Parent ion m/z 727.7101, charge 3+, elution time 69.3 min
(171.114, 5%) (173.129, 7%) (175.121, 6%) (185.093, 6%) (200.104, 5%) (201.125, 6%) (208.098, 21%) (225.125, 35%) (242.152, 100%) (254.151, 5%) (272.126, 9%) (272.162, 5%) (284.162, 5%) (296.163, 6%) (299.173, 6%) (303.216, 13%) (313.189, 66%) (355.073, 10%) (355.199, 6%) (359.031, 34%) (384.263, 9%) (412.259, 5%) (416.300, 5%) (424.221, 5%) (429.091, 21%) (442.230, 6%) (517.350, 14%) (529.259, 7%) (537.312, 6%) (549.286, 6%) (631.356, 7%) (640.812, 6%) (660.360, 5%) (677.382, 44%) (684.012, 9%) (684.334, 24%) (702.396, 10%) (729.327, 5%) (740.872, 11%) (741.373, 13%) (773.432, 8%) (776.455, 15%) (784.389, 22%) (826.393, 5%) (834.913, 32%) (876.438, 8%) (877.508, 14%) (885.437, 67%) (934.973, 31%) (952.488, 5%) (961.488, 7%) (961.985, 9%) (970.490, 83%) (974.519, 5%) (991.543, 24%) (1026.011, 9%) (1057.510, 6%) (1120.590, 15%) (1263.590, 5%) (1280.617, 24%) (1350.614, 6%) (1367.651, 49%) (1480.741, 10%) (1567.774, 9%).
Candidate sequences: {"LQAVTTSLSC[Carbamidomethyl]ENTVC[Carbamidomethyl]TLRK": "high, 99%"}
PTMs: carbamidomethylation on C10 and carbamidomethylation on C15 | Monoisotopic mass: 2180.0929 Da | Precursor mass error: +7.1 ppm | Species: Ixodes scapularis
Annotated peaks: 171.11 int. AV | 173.13 int. VT-28 | 200.10 int. QA | 201.13 int. VT | 225.13 b2-17 | 242.15 b2 | 254.15 int. AVT-18 | 272.16 int. AVT | 296.16 b3-17 | 299.17 int. QAV | 303.22 y2 | 313.19 b3 | 384.26 a4 | 412.26 b4 | 416.30 y3 | 517.35 y4 | 640.81 y10(2+) | 660.36 y5-17 | 677.38 y5 | 684.33 y11(2+) | 740.87 y12(2+) | 741.37 y12(2+) M+1 | 776.46 y6 | 784.39 y13(2+) | 826.39 y14-17(2+) | 834.91 y14(2+) | 876.44 y15-18(2+) | 885.44 y15(2+) | 934.97 y16(2+) | 961.49 y17-18(2+) | 961.99 y17-17(2+) | 970.49 y17(2+) | 974.52 y8-17 | 991.54 y8 | 1026.01 y18-17(2+) | 1120.59 y9 | 1263.59 y10-17 | 1280.62 y10 | 1350.61 y11-17 | 1367.65 y11 | 1480.74 y12 | 1567.77 y13

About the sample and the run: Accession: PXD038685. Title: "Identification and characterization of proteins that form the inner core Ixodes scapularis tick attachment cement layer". Species in the dataset: Ixodes scapularis and Oryctolagus cuniculus. The sample: extract: urea protein extract, trypsin digest. Cleaved with trypsin. Note that the instrument was Q Exactive HF.